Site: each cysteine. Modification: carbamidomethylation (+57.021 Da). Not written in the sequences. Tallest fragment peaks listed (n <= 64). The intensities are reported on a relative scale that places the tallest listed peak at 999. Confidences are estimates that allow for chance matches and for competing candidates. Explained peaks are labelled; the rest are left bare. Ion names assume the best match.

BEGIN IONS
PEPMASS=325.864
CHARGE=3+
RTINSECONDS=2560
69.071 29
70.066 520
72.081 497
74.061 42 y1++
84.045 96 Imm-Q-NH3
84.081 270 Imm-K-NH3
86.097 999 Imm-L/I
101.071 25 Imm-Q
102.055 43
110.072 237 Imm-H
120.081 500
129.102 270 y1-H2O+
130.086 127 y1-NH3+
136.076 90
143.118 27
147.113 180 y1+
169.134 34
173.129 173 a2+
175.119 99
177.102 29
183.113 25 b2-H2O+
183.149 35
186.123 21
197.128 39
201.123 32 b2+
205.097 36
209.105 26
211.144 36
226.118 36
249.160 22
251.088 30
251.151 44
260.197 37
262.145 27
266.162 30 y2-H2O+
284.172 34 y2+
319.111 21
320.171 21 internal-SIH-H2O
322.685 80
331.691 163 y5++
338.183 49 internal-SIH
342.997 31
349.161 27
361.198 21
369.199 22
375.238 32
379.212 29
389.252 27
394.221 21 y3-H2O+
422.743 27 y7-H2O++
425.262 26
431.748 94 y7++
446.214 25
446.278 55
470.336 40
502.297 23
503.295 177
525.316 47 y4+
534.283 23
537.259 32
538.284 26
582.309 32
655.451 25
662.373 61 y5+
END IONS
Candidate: LSIHLQHK
ID confidence: 99%
PTMs: none; Elemental formula: C44H74N14O11; Explained intensity: 50%; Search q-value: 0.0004; From protein: Condensin-2 complex subunit G2 (NCAPG2, Q86XI2); Residues: 828-835

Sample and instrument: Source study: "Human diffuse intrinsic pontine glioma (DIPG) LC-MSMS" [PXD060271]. The sample material stems from Homo sapiens. Experimental condition: material: cells; extract: anti-Flag immunoprecipitation. The proteins were cleaved with trypsin. The peptide ions were fragmented by HCD; the mass spectrometer was Q Exactive HF.